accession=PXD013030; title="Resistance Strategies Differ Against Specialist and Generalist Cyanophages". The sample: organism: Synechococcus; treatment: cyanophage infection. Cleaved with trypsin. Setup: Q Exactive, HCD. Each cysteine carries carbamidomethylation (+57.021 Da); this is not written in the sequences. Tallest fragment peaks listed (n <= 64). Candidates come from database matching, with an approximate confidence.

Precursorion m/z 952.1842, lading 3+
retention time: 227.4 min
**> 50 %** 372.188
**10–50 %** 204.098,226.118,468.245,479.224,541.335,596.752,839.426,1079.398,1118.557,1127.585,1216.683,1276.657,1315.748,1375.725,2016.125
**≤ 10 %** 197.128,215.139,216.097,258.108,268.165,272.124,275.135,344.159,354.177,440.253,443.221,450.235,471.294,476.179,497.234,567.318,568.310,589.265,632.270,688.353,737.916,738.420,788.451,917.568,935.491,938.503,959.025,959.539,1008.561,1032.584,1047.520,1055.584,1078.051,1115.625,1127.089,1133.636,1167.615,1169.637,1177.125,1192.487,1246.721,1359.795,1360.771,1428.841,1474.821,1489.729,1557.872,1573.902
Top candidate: LQLAHQLLDTLLDVSQQVPSSPVPAGQ (prob. 0.99)
PTMs: none
Molecular formula: C126H208N34O41
Calculated mass: 2853.5236 Da
Precursor error: +2.5 ppm
Intensity explained: 55%
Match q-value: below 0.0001
Observed mass: 2853.531 Da
Residues whose order the peaks leave open: L1-L8, S15-Q17, P19-S21, P22-V23, G26-Q27
Peak assignments:
- y2, 204.098
- y3, 275.135
- y4, 372.188
- y6, 568.310
- y9, 839.426
- y10, 938.503
- b8, 917.568
- b9, 1032.584
- b10, 1133.636
- b10++, 567.318
- b11, 1246.721
- b12, 1359.795
- b13, 1474.821
- b13++, 737.916
- b14, 1573.902
- b17++, 959.025
- b18, 2016.125
- b18++, 1008.561
- y3-NH3, 258.108
- y4-H2O, 354.177
- b10-H2O, 1115.625
- internal VP, 197.128
- internal TL, 215.139
- internal SQ, 216.097
- internal PAG, 226.118
- internal VPA, 268.165
- internal PSS, 272.124
- internal SQQ, 344.159
- internal PSSPV, 468.245
- b13++ 13C, 738.420